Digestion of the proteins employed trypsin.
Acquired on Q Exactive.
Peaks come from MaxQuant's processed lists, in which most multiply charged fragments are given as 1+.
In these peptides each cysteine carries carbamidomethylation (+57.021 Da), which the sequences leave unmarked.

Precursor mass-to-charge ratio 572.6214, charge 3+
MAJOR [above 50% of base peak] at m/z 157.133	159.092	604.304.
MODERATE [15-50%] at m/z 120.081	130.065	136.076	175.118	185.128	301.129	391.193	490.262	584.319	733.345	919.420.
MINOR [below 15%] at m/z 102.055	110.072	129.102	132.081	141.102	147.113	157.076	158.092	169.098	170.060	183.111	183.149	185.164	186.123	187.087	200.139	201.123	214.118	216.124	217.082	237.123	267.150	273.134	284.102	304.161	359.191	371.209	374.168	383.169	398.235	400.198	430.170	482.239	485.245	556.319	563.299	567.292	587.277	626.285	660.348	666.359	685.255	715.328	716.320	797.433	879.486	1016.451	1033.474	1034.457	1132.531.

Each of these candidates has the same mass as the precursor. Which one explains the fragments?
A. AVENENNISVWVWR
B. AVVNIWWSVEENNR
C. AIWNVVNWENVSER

AIWNVVNWENVSER (C). Counting the matched b and y ions gives 1 for A, 2 for B and 14 for C.

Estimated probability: 0.99
Matched peaks: 159.092 W immonium, 604.304 y5, 157.133 a2, 391.193 y3, 733.345 y6, 301.129 internal WN, 175.118 y1, 584.319 b5, 919.420 y7, 185.128 b2, 490.262 y4, 1033.474 y8, 102.055 E immonium, 400.198 internal WNV, 186.123 internal NV-CO, 237.123 y4-NH3^2, 1132.531 y9, 214.118 internal NV, 273.134 internal WN-CO, 304.161 y2, 158.092 y1-NH3, 556.319 a5, 587.277 y5-NH3, 716.320 y6-NH3, 715.328 y6-H2O, 374.168 y3-NH3, 1016.451 y8-NH3, 485.245 b4, 666.359 b6-NH3, 797.433 b7, 217.082 internal SE, 567.292 b5-NH3, 371.209 b3, 430.170 internal NWE